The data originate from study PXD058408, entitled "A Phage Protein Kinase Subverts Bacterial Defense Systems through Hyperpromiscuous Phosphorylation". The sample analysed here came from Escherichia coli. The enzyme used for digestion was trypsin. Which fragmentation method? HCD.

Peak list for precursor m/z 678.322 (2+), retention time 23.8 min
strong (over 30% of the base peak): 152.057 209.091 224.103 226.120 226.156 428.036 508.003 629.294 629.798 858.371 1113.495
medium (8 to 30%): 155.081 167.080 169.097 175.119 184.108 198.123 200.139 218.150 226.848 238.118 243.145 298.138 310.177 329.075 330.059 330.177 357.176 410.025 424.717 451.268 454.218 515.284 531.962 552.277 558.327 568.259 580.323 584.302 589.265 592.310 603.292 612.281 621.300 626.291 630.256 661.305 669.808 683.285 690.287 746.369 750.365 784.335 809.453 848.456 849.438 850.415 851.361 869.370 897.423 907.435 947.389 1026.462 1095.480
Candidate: NKSEITDEEYK
Chance of being right: 99%
Modifications: none
Monoisotopic mass: 1354.6252 Da
Matched intensity: 27%
Cleavages seen: 8 of 10
Neutral mass: 1354.629 Da
Annotation: 1113.495 y9 | 226.120 b2-NH3 | 1026.462 y8 | 669.808 precursor-NH3(2+) | 621.300 y10(2+) | 784.335 y6 | 310.177 y2 | 243.145 b2 | 897.423 y7 | 568.259 y4 | 330.177 b3 | 1095.480 y9-H2O | 683.285 y5